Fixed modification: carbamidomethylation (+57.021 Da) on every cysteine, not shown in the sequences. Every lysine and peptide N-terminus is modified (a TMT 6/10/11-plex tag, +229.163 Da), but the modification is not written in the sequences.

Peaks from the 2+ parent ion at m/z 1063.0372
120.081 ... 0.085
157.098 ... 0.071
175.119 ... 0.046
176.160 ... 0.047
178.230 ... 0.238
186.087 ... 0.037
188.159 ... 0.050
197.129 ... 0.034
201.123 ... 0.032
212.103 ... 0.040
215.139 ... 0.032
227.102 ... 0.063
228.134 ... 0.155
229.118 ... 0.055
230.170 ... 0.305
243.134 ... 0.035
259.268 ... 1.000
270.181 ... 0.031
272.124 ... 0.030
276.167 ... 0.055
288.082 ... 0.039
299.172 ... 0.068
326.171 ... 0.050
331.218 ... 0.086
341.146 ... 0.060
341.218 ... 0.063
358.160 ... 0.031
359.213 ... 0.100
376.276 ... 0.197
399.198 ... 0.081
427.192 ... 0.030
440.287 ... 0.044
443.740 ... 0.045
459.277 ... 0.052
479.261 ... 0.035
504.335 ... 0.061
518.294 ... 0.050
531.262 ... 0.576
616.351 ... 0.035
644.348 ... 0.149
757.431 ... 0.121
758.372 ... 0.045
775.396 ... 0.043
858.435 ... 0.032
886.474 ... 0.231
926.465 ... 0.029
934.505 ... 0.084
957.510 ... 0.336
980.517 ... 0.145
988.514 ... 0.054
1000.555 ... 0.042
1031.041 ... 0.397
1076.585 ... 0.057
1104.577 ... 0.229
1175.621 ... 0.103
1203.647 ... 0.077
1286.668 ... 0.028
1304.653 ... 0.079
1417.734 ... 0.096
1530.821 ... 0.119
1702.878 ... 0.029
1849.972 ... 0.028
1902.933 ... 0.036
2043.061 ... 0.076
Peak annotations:
* 276.167 = y2
* 518.294 = y4
* 775.396 = y6
* 359.213 = b1
* 531.262 = b3
* 644.348 = b4
* 757.431 = b5
* 886.474 = b6
* 957.510 = b7
* 1104.577 = b8
* 1203.647 = b9
* 758.372 = y6-NH3
* 858.435 = y7-CH4SO
* 1304.653 = y11-CH4SO
* 1417.734 = y12-CH4SO
* 1530.821 = y13-CH4SO
* 1702.878 = y15-CH4SO
* 331.218 = a1
* 616.351 = a4
* 1076.585 = a8
* 1031.041 = p-CH4SO(2+)
* 120.081 = immonium F
* 230.170 = cleaved tag
Plausible peptides: {"EGDILEAFVM[Oxidation]QEIERT": "99%"}
Molecular formula: C89[13C]4H150N21[15N]O32S; Monoisotopic mass: 2124.0612 Da; Error: -0.6 ppm; Intensity explained: 49%; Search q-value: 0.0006; Source protein: Translation initiation factor IF-2 (infB, P17889); Residues: 701-716; Protein's organism: Bacillus subtilis; Measured neutral mass: 2124.060 Da; Residues whose order the peaks leave open: G2-D3, Q11-E12, I13-E14, R15-T16

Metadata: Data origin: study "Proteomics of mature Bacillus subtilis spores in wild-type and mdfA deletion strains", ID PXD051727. This one is from Bacillus subtilis PY79. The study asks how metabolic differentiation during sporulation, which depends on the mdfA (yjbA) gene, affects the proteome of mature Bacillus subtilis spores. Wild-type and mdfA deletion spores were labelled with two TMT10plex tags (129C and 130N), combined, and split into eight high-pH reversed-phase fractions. The proteins were cleaved with trypsin. These spectra were measured on Orbitrap Fusion.